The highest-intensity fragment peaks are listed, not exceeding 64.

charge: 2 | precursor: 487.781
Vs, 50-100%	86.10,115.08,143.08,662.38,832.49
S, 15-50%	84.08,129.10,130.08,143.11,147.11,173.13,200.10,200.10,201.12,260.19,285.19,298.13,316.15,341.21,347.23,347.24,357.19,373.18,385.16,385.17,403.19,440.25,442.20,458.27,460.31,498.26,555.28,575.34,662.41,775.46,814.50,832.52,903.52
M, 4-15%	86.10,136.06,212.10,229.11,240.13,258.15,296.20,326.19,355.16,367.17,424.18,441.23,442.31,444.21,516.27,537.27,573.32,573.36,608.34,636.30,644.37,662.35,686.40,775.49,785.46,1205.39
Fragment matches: 84.08 immonium K-NH3, 86.10 immonium L/I, 115.08 a2, 143.08 b2, 173.13 internal LS-CO, 200.10 b3, 201.12 internal LS, 260.19 y2, 316.15 internal LSD, 347.23 y3, 373.18 internal GLSD, 442.31 y4-H2O, 460.31 y4, 575.34 y5, 644.37 y6-H2O, 662.38 y6, 775.46 y7, 832.49 y8, 903.52 y9
Possible identities:
- AAGLSDLSLK	0.99
Elemental formula: C42H75N11O15 | Bond coverage: 8 of 9 | Precursor neutral mass: 973.547 Da | Order not shown by the fragments: L9-K10

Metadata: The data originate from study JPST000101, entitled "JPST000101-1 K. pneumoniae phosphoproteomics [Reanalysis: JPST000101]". The sample under study is from Klebsiella pneumoniae. Conditions of this sample: extract: phosphopeptide enrichment. enzyme=trypsin. MS instrument: TripleTOF 5600.